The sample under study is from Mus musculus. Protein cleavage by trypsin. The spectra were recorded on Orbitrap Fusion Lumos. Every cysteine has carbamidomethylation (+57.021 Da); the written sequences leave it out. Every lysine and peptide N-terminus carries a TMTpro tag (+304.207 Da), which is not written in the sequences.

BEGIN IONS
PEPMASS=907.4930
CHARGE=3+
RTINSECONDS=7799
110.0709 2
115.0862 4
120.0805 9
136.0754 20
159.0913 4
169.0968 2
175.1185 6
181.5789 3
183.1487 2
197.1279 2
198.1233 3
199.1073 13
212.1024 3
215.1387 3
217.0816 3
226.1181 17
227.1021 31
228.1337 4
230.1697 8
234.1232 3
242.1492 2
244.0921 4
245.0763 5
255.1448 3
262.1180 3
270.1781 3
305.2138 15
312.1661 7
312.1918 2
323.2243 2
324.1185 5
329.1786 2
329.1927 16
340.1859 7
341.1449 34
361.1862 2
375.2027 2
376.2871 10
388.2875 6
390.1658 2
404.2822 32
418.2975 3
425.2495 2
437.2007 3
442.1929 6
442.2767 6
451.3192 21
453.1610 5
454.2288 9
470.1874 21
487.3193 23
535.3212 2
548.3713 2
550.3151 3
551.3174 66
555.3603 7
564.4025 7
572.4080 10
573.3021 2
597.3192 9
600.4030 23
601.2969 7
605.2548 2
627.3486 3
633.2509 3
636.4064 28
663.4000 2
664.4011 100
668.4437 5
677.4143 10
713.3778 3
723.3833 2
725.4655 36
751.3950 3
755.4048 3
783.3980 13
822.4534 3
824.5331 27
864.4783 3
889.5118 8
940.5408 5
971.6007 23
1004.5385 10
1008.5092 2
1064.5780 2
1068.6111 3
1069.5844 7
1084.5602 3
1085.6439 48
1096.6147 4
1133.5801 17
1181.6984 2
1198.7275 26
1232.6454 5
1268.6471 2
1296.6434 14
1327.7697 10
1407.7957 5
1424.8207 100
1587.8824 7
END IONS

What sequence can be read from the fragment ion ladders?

Precursor: m/z 907.4930; charge: 3+; neutral mass: 2719.457 Da.

The y series goes from the C-terminus, and its starting value is water plus a proton (19.018):
y1 175.1185: +156.1007 = R
y3 329.1927: +154.0742 = a gap that fits G + P (order open)
y4 442.2767: +113.0840 = L/I
y5 555.3603: +113.0836 = L/I
y6 668.4437: +113.0834 = L/I
y7 725.4655: +57.0218 = G
y8 824.5331: +99.0676 = V
y9 971.6007: +147.0676 = F
y10 1085.6439: +114.0432 = N
y11 1198.7275: +113.0836 = L/I
y12 1327.7697: +129.0422 = E
y13 1424.8207: +97.0510 = P
y14 1587.8824: +163.0617 = Y
End of the y ladder to MH+: 1132.58 = a gap, not read here

b ions read from the N-terminal end; the starting point is a proton (1.007):
b1 404.2822: +403.2749 = V with the terminal +304.21
b2 551.3174: +147.0352 = M(+15.99)
b3 664.4011: +113.0837 = L/I
b5 889.5118: +225.1107 = a gap that fits P + Q (order open)
b6 1004.5385: +115.0267 = D
b7 1133.5801: +129.0416 = E
b8 1296.6434: +163.0633 = Y

That gives VM(ox)L<gap 225.1107>DEYPELNFVGLLL<gap 154.0742>R; these steps do not settle the rest. L stands for leucine or isoleucine, which have the same mass.

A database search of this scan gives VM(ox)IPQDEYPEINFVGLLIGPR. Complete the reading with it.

Gap 225.1107 -> PQ (225.111)
Gap 154.0742 -> GP (154.074)
Peptide mass: 2719.458 Da (calculated).

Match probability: 99%
Peak annotations: 120.0805 imm(F) | 136.0754 imm(Y) | 175.1185 y1 | 198.1233 int PQ-CO | 199.1073 int PE-CO | 217.0816 int DE-CO | 226.1181 int PQ | 227.1021 int PE | 228.1337 int IN | 234.1232 int NF-CO | 244.0921 int QD | 245.0763 int DE | 255.1448 y2-NH3 | 262.1180 int NF | 270.1781 int VGL | 305.2138 cleaved tag | 312.1661 y3-NH3 | 329.1927 y3 | 340.1859 int PEI | 341.1449 int PQD | 361.1862 int NFV | 375.2027 int INF | 376.2871 a1 | 390.1658 int EYP | 404.2822 b1 | 425.2495 y4-NH3 | 442.2767 y4 | 454.2288 int IPQD | 470.1874 int PQDE | 487.3193 b2-CH4SO | 551.3174 b2 | 555.3603 y5 | 600.4030 b3-CH4SO | 601.2969 int PEINF | 633.2509 int PQDEY | 636.4064 a3 | 664.4011 b3 | 668.4437 y6 | 725.4655 y7 | 824.5331 y8 | 889.5118 b5 | 940.5408 b6-CH4SO | 971.6007 y9 | 1004.5385 b6 | 1068.6111 y10-NH3 | 1069.5844 b7-CH4SO | 1085.6439 y10 | 1133.5801 b7 | 1181.6984 y11-NH3 | 1198.7275 y11 | 1232.6454 b8-CH4SO | 1268.6471 a8 | 1296.6434 b8 | 1327.7697 y12 | 1407.7957 y13-NH3 | 1424.8207 y13 | 1587.8824 y14